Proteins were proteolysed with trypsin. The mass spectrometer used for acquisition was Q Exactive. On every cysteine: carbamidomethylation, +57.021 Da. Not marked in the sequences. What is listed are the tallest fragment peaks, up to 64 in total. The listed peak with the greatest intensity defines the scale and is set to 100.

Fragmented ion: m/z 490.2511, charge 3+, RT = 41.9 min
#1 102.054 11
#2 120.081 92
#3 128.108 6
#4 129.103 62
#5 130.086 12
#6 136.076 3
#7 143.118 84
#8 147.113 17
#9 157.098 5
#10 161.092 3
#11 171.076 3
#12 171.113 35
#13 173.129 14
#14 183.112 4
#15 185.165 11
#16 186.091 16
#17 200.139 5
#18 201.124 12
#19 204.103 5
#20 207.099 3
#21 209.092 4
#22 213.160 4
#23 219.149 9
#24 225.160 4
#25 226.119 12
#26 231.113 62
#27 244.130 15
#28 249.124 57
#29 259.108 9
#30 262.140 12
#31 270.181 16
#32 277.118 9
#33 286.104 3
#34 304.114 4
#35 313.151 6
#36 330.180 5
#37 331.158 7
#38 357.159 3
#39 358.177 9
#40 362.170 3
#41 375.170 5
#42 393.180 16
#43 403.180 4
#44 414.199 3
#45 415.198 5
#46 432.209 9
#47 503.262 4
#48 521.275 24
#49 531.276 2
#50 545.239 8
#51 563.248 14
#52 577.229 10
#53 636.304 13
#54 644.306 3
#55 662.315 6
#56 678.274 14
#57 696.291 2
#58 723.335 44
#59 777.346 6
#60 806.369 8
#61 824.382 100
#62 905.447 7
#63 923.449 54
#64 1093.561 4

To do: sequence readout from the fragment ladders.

The neutral mass of the precursor (m/z 490.2511, 3+) is 1467.731 Da.

y ladder (C-terminus first), start = water + proton (19.018):
y1 147.113: +128.095 = K
y2 262.140: +115.027 = D
y3 393.180: +131.040 = M
y4 521.275: +128.095 = K
y5 636.304: +115.029 = D
y6 723.335: +87.031 = S
y7 824.382: +101.047 = T
y8 923.449: +99.067 = V
y10 1093.561: +170.112 = possibly A + V, or G + L/I (order not shown)
Final y -> MH+: 375.18 = a stretch that the mass alone does not identify

Combined: <375.18><170.112>VTSDKMDK. These steps give only the mass of each gap.

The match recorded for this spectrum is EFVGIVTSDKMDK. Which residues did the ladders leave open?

EFV weighs 375.179, for the gap of 375.18.
GI weighs 170.106, for the gap of 170.112.
Whole peptide: calculated 1467.728 Da, measured 1467.731.

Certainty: strong, 90%
Not ruled out: EFVGLVTSDKMDK, very weak, 10%
Marked peaks (first sequence):
  147.113 y1+
  262.140 y2+
  393.180 y3+
  521.275 y4+
  636.304 y5+
  723.335 y6+
  362.170 y6++
  824.382 y7+
  923.449 y8+
  1093.561 y10+
  277.118 b2+
  129.103 y1-H2O+
  130.086 y1-NH3+
  244.130 y2-H2O+
  375.170 y3-H2O+
  503.262 y4-H2O+
  806.369 y7-H2O+
  905.447 y8-H2O+
  259.108 b2-H2O+
  358.177 b3-H2O+
  415.198 b4-H2O+
  102.054 a1+
  249.124 a2+
  143.118 int(GI-CO)
  157.098 int(VG)
  171.113 int(GI)
  173.129 int(VT-CO)
  183.112 int(VT-H2O)
  185.165 int(IV-CO)
  201.124 int(VT)
  213.160 int(IV)
  270.181 int(VGI)
  286.104 int(TSD-H2O)
  304.114 int(TSD)
  403.180 int(VTSD)
  432.209 int(TSDK)
  120.081 imm F